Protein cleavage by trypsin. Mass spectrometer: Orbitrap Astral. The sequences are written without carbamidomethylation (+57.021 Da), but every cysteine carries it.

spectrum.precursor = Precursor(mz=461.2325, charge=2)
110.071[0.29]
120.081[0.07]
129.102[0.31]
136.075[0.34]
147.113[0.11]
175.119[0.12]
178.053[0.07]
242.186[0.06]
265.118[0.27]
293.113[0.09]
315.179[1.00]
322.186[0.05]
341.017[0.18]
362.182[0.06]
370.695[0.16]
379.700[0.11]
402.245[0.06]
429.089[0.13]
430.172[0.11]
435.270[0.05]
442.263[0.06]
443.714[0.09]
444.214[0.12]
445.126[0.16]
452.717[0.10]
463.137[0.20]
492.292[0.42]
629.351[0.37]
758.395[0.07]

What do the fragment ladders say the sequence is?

The precursor appears at m/z 461.2325 with charge 2+; its neutral mass is 920.450 Da.

The y ions, taken from the C-terminus, build up from water plus a proton (19.018):
y1 175.119: +156.101 = R
y2 322.186: +147.067 = F
y3 435.270: +113.084 = L/I
y4 492.292: +57.022 = G
y5 629.351: +137.059 = H
y6 758.395: +129.044 = E
MH+ - last y ion: 163.06 = Y

The b series is read from the N-terminus and starts from a proton (1.007):
b2 293.113: +292.106 = possibly E + Y
b3 430.172: +137.059 = H

Peptide: YEHGLFR | calculated mass: 920.450 Da. Telling L from I takes more than these masses.

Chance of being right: 0.99
Ion assignments: 110.07 (H immonium) | 120.08 (F immonium) | 136.08 (Y immonium) | 175.12 (y1) | 265.12 (a2) | 293.11 (b2) | 315.18 (y5++) | 322.19 (y2) | 370.70 (y6-H2O++) | 379.70 (y6++) | 430.17 (b3) | 435.27 (y3) | 452.72 (parent-NH3++) | 492.29 (y4) | 629.35 (y5) | 758.40 (y6)